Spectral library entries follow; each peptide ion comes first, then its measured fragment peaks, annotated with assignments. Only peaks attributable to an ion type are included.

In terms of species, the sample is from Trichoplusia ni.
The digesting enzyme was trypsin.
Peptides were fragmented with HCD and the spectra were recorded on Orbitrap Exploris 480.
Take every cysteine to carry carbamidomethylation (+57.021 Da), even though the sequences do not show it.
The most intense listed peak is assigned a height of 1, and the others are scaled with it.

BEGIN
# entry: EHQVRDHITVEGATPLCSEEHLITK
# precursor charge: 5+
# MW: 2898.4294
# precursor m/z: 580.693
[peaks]
129.102, 0.18 <y1-H2O>
130.087, 0.10 <y1-NH3>
133.043, 0.13 <imm. C(cam)>
147.113, 0.19 <y1>
183.149, 0.39 <internal PL-CO>
201.123, 0.10 <internal TV>
211.144, 0.16 <internal PL>
230.150, 0.07 <y2-H2O>
248.160, 0.34 <y2>
249.098, 0.08 <b2-H2O>
267.109, 0.16 <b2>
361.244, 0.13 <y3>
442.708, 0.16 <b7-H2O++>
442.894, 0.54 <y11+++>
451.714, 0.24 <b7++>
467.901, 0.07 <b12+++>
474.329, 0.11 <y4>
499.251, 0.09 <b8-H2O++>
508.256, 0.24 <b8++>
549.775, 0.43 <b9-H2O++>
558.777, 0.68 <b9++>
599.310, 0.35 <b10-H2O++>
608.314, 0.13 <b10++>
611.388, 0.09 <y5>
615.313, 0.28 <y10++>
654.835, 0.10 <y11-H2O++>
663.838, 1.00 <y11++>
672.837, 0.18 <b11++>
692.342, 0.32 <b12-H2O++>
701.347, 0.82 <b12++>
714.369, 0.12 <y12++>
714.866, 0.14 <y12++ 13C>
727.860, 0.10 <b13-H2O++>
736.865, 0.44 <b13++>
778.384, 0.09 <y14++>
778.888, 0.10 <y14++ 13C>
869.474, 0.08 <y7>
902.426, 0.11 <b7>
956.505, 0.24 <y8>
1015.509, 0.14 <b8>
END
Assignment confidence: very high

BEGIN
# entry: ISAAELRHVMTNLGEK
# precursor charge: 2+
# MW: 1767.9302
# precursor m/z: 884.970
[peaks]
129.102, 0.33 <y1-H2O>
130.086, 0.20 <y1-NH3>
147.113, 0.42 <y1>
173.128, 0.10 <a2>
183.112, 0.10 <b2-H2O>
201.123, 0.11 <b2>
254.149, 0.19 <b3-H2O>
258.144, 0.19 <y2-H2O>
272.160, 0.09 <b3>
276.155, 0.20 <y2>
333.177, 0.88 <y3>
439.745, 0.10 <b8++>
446.260, 0.46 <y4>
472.240, 0.09 <b5>
489.280, 0.20 <b9++>
554.799, 0.18 <b10++>
560.303, 0.30 <y5>
596.318, 0.19 <b11-H2O++>
605.323, 0.19 <b11++>
649.356, 0.29 <y11++>
653.340, 0.29 <b12-H2O++>
661.351, 0.40 <y6>
662.346, 0.89 <b12++>
718.887, 0.41 <b13++>
738.887, 0.11 <b14-NH3++>
741.427, 0.33 <b7>
747.398, 0.47 <b14++>
749.394, 0.12 <y13++>
784.915, 0.20 <y14++>
792.391, 0.50 <y7>
803.410, 0.09 <b15-NH3++>
811.919, 0.61 <b15++>
819.917, 0.11 <y15-NH3++>
828.430, 0.36 <y15++>
875.966, 0.68 <p-H2O++>
876.462, 1.00 <p-NH3++>
878.484, 0.30 <b8>
891.459, 0.14 <y8>
949.557, 0.25 <a9>
977.552, 0.63 <b9>
1028.518, 0.22 <y9>
1080.597, 0.14 <a10>
1108.592, 0.56 <b10>
1184.618, 0.14 <y10>
1191.628, 0.13 <b11-H2O>
1209.639, 0.25 <b11>
1295.689, 0.10 <a12>
1297.704, 0.17 <y11>
1323.682, 0.49 <b12>
1408.771, 0.47 <a13>
1426.745, 0.11 <y12>
1436.766, 0.39 <b13>
1493.788, 0.29 <b14>
1497.781, 0.09 <y13>
1594.833, 0.11 <a15>
1622.830, 0.23 <b15>
END
Assignment confidence: very high

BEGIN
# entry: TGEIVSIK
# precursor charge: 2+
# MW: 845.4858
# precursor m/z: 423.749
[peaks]
129.102, 0.72 <y1-H2O>
130.086, 0.33 <y1-NH3>
131.082, 0.66 <a2>
147.113, 0.44 <y1>
159.076, 0.89 <b2>
187.072, 0.25 <internal GE>
260.197, 0.21 <y2>
288.120, 0.27 <b3>
300.191, 0.17 <internal IVS>
347.229, 0.59 <y3>
446.298, 0.57 <y4>
559.384, 0.62 <y5>
688.425, 0.49 <y6>
745.444, 1.00 <y7>
END
Assignment confidence: very high

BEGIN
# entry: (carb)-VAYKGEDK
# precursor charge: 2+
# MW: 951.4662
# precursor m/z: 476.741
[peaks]
129.102, 0.77 <y1-H2O>
130.086, 0.22 <y1-NH3>
136.076, 0.48 <imm. Y>
143.081, 0.69 <b1>
147.113, 0.28 <y1>
187.071, 0.02 <internal GE>
207.113, 0.43 <internal AY-CO>
214.118, 0.27 <b2>
235.107, 0.08 <internal AY>
244.129, 0.03 <y2-H2O>
245.112, 0.03 <y2-NH3>
262.140, 0.37 <y2>
288.653, 0.05 <y5++>
292.166, 0.11 <internal YK>
315.166, 0.06 <internal KGE>
363.203, 0.02 <internal AYK>
370.184, 0.22 <y6++>
373.171, 0.04 <y3-H2O>
377.181, 0.03 <b3>
391.182, 0.03 <y3>
405.703, 0.35 <y7++>
420.223, 0.03 <internal AYKG>
430.193, 0.15 <y4-H2O>
448.203, 0.69 <y4>
468.226, 0.13 <p-NH3++>
558.289, 0.08 <y5-H2O>
559.276, 0.02 <y5-NH3>
576.299, 0.52 <y5>
674.312, 0.02 <b6-NH3>
691.340, 0.03 <b6>
721.351, 0.07 <y6-H2O>
739.362, 0.70 <y6>
789.343, 0.02 <b7-NH3>
792.387, 0.11 <y7-H2O>
806.367, 0.02 <b7>
810.399, 1.00 <y7>
END
Assignment confidence: high

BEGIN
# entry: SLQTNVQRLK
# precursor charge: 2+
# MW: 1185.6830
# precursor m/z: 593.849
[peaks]
129.102, 0.10 <y1-H2O>
130.086, 0.06 <y1-NH3>
147.113, 0.09 <y1>
173.128, 1.00 <a2>
201.123, 0.30 <b2>
202.119, 0.02 <internal QT-CO>
212.103, 0.08 <internal QT-H2O>
230.114, 0.06 <internal QT>
242.150, 0.03 <internal LQ>
260.198, 0.05 <y2>
329.182, 0.11 <b3>
412.220, 0.04 <b4-H2O>
416.297, 0.11 <y3>
429.763, 0.04 <y7++>
430.229, 0.06 <b4>
484.785, 0.24 <y8-H2O++>
485.279, 0.40 <y8-NH3++>
493.790, 0.22 <y8++>
526.266, 0.03 <b5-H2O>
527.330, 0.02 <y4-NH3>
544.356, 0.27 <y4>
550.335, 0.07 <y9++>
584.846, 0.08 <p-H2O++>
585.341, 0.11 <p-NH3++>
643.424, 0.19 <y5>
740.446, 0.06 <y6-NH3>
757.469, 0.44 <y6>
840.499, 0.04 <y7-H2O>
841.495, 0.11 <y7-NH3>
858.516, 0.90 <y7>
927.506, 0.06 <b8>
968.563, 0.08 <y8-H2O>
969.549, 0.25 <y8-NH3>
986.574, 0.46 <y8>
1012.593, 0.03 <a9>
1040.593, 0.04 <b9>
END
Assignment confidence: very high